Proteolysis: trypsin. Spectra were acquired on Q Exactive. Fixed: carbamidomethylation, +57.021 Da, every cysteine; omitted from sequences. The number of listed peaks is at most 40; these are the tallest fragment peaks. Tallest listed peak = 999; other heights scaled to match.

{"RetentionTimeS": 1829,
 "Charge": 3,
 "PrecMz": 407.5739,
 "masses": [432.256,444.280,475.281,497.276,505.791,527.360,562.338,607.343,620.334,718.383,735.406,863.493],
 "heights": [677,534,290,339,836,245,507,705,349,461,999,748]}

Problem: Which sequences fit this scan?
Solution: PIFKQYSLPK
Match confidence: 99%

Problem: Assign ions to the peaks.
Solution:
- y7²⁺, 432.256
- y4, 444.280
- y8-NH3²⁺, 497.276
- y8²⁺, 505.791
- y9²⁺, 562.338
- y5, 607.343
- y6-NH3, 718.383
- y6, 735.406
- y7, 863.493